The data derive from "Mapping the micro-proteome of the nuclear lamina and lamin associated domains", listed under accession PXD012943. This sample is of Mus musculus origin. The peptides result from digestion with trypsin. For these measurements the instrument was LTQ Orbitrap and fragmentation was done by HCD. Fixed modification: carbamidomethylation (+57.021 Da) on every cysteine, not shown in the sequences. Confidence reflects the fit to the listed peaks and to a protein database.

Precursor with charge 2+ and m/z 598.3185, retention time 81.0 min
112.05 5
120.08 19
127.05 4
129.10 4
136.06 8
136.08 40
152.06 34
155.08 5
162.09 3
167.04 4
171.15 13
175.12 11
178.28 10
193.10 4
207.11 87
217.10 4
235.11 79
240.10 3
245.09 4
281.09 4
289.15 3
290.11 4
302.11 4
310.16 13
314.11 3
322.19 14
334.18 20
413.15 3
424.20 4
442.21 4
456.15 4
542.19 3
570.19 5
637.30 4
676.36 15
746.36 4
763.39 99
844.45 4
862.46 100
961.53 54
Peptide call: SFVVSK[Biotin]FR
Chance of being right: 90%
Lower-ranked matches: none
Modifications: biotinylation on K6
Formula: C56H86N14O13S
Monoisotopic mass: 1194.6219 Da
Precursor mass error: +0.4 ppm
Intensity explained: 73%
Bond coverage: 6 of 7
From protein: Protein SON (Son, Q9QX47)
Residues: 11-18
Observed mass: 1194.622 Da
What each peak is: imm. F = 120.08 | y1 = 175.12 | a2 = 207.11 | b2-H2O = 217.10 | b2 = 235.11 | y2 = 322.19 | b3 = 334.18 | int SK[Biotin]-H2O = 424.20 | int SK[Biotin] = 442.21 | y3 = 676.36 | y4-NH3 = 746.36 | y4 = 763.39 | y5-H2O = 844.45 | y5 = 862.46 | y6 = 961.53